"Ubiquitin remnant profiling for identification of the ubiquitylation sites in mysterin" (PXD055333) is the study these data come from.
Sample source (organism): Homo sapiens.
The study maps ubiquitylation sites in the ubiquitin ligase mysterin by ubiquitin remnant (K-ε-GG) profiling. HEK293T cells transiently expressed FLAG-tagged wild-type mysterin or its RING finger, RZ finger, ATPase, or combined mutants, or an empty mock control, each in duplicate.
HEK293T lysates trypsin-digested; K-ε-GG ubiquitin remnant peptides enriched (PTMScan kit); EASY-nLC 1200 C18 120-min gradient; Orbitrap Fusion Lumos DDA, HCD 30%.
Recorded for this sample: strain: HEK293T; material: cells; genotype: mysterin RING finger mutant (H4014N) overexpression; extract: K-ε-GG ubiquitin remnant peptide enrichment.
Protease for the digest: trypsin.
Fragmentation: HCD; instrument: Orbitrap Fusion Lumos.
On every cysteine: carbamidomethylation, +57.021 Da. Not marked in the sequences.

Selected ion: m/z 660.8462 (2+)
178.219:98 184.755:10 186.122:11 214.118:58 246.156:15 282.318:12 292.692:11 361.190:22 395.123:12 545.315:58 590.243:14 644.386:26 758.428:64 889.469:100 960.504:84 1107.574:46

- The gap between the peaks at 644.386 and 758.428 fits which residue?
  Delta = 114.042; match: asparagine (N) (residue mass 114.043).

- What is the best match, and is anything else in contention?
  VNFAMNVGK(+114.04)AR
ID confidence: 0.99

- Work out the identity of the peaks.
  y7+ (889.469) | y8+ (960.504) | y6+ (758.428) | y4+ (545.315) | b2+ (214.118) | y9+ (1107.574) | y5+ (644.386) | b3+ (361.190) | y2+ (246.156) | a2+ (186.122)

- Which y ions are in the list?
  y2, y4, y5, y6, y7, y8 and y9.

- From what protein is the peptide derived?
  Pyruvate kinase PKM (PKM, P14618), residues 490 to 500.

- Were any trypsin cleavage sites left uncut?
  Missed cleavages: none.

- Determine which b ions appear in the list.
  b2 and b3.